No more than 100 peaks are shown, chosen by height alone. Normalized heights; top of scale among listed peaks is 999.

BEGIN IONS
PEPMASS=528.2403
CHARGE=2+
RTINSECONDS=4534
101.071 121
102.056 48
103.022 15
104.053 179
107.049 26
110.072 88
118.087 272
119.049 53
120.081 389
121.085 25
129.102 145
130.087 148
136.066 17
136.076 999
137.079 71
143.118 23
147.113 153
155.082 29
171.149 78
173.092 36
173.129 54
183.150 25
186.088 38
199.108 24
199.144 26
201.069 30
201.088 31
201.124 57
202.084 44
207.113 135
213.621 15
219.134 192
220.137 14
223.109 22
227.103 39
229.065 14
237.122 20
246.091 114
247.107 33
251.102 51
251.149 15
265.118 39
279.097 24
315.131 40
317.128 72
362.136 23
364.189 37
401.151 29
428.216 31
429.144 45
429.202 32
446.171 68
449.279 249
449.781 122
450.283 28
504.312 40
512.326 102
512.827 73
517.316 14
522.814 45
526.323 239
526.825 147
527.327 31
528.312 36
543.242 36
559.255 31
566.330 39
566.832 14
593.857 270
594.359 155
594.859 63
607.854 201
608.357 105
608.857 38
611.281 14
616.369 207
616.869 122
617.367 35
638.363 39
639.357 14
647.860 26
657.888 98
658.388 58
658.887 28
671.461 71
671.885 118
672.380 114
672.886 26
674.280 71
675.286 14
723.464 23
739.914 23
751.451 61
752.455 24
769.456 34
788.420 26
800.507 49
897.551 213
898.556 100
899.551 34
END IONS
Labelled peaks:
y1 +V: 118.087
y2 +T: 219.134
b2 +MN: 246.091
b3 +A: 317.128
b4 +E: 446.171
b5 +L: 559.255
b6 +D: 674.280
y2-18: 201.124
y3-18: 364.189
b2-17: 229.065
b4-17: 429.144
int. NAE: 315.131
int. NAEL: 428.216
int. AELD: 429.202
immonium E: 102.056
immonium M: 104.053
immonium Y: 136.076
immonium Y iso1: 137.079
y2 iso1: 220.137
b6 iso1: 675.286
Proposed peptide: MNAELDYTV
P(correct): 0.99
PTMs: none; Molecular formula: C45H70N10O17S; Calculated mass: 1054.4641 Da; Precursor mass error: +1.8 ppm; Matched intensity: 30%; Backbone bonds with an ion: 7 of 8; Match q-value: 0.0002; Taxon: Mus musculus; Neutral mass: 1054.466 Da

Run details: Sample species: Mus musculus. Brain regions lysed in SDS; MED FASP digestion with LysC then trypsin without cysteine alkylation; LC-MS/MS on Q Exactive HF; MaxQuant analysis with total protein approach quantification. The sample: strain: C57BL/10J; extract: SDS lysate, MED FASP LysC and trypsin digest. Cleavage enzyme: trypsin. Fragment spectra were generated by HCD and measured on Q Exactive HF.